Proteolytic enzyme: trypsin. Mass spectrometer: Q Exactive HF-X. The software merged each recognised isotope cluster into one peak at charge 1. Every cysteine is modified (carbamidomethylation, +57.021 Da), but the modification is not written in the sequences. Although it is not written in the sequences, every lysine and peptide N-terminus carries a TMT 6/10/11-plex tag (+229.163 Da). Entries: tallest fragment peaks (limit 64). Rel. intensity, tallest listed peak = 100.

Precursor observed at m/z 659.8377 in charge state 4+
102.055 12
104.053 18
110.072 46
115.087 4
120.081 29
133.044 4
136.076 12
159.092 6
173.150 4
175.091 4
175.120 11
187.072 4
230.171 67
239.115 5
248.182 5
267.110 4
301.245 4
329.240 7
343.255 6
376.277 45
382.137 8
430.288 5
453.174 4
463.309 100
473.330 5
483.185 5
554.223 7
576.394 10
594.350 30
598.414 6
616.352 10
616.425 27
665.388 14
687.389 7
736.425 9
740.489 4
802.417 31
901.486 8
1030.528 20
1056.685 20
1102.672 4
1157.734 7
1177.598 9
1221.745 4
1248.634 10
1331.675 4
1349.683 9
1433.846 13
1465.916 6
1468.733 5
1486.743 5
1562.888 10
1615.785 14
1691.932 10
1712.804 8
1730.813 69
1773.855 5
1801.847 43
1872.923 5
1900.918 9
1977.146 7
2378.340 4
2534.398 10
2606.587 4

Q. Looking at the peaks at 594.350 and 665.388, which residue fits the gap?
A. Spacing 71.038 -> alanine (A), residue mass 71.037.

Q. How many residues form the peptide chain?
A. Peptide length = 21 residues.

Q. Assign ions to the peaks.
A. 376.277 y1+ | 463.309 y2+ | 594.350 y3+ | 665.388 y4+ | 736.425 y5+ | 329.240 b1+ | 430.288 b2+ | 616.352 b4+ | 687.389 b5+ | 802.417 b6+ | 901.486 b7+ | 1030.528 b8+ | 1177.598 b9+ | 1248.634 b10+ | 1349.683 b11+ | 1486.743 b12+ | 1615.785 b13+ | 1730.813 b14+ | 1801.847 b15+ | 1900.918 b16+ | 1331.675 b11-H2O+ | 1468.733 b12-H2O+ | 1712.804 b14-H2O+ | 301.245 a1+ | 1773.855 a15+ | 1872.923 a16+ | 187.072 internal GE | 239.115 internal TH | 267.110 internal HE | 382.137 internal HED | 453.174 internal HEDA | 483.185 internal THED | 102.055 E immonium | 104.053 M immonium | 110.072 H immonium | 120.081 F immonium | 230.171 whole tag

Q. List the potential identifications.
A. VTGEADVEFATHEDAVAAMSK
Conf.: fairly confident, 90%
Could also be: n/a

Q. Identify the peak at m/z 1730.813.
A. The peak at m/z 1730.813 belongs to b14+, i.e. the first 14 residues (VTGEADVEFATHED), charge 1+.